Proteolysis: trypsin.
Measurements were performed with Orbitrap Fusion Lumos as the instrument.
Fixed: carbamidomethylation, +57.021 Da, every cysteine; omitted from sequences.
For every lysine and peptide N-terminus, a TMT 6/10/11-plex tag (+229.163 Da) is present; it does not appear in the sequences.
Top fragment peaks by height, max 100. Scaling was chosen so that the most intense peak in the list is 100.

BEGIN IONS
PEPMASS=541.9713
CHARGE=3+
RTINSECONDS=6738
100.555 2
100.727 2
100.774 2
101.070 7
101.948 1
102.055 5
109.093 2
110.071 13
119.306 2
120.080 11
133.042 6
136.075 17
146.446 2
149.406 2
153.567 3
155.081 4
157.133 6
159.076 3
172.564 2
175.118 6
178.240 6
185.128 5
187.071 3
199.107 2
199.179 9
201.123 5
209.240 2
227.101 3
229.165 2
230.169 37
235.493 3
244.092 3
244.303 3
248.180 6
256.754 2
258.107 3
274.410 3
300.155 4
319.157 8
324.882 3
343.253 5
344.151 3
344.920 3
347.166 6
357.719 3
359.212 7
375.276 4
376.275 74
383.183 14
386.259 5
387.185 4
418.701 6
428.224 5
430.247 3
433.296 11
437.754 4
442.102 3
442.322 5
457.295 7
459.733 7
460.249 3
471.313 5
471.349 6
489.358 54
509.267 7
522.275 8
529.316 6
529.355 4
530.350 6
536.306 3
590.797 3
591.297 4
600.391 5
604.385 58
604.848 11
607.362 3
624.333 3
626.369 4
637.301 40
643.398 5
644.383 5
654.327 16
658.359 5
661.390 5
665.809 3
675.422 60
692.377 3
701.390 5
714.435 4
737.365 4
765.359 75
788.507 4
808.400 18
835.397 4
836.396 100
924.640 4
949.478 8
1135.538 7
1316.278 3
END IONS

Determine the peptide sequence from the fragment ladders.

At charge 3+, a precursor m/z of 541.9713 gives a neutral mass of 1622.892 Da.

The y ions, taken from the C-terminus, build up from water plus a proton (19.018):
y1 376.275: +357.257 = K(+229.16)
y2 489.358: +113.083 = L/I
y3 604.385: +115.027 = D
y4 675.422: +71.037 = A
y5 788.507: +113.085 = L/I
From the last y ion to the whole peptide (MH+): 835.39 = an unread stretch

Take a proton (1.007) as the start and read the b series from the N-terminus:
b1 359.212: +358.205 = E with the terminal +229.16
b2 522.275: +163.063 = Y
b3 637.301: +115.026 = D
b4 765.359: +128.058 = Q
b5 836.396: +71.037 = A
b6 949.478: +113.082 = L/I
b? 1135.538: +186.060 = possibly W, or A + D, or E + G
Gap between the last b ion and the whole peptide (MH+, less water): 470.35 = possibly K(+229.16) + L/I

The peptide EYDQALADLK is the match, with a theoretical mass of 1622.892 Da. The mass differences alone cannot distinguish L from I.

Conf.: 99%
Ion assignments:
* 836.396 = b5+
* 765.359 = b4+
* 376.275 = y1+
* 675.422 = y4+
* 604.385 = y3+
* 489.358 = y2+
* 637.301 = b3+
* 230.169 = whole tag
* 808.400 = a5+
* 136.075 = imm(Y)
* 522.275 = b2+
* 949.478 = b6+
* 101.070 = imm(Q)
* 1135.538 = b8+
* 359.212 = b1+
* 157.133 = internal AL-CO
* 471.349 = y2-H2O+
* 185.128 = internal AL
* 102.055 = imm(E)
* 737.365 = a4+
* 788.507 = y5+
* 300.155 = internal LAD
* 159.076 = internal AD-CO
* 187.071 = internal AD
* 244.092 = internal DQ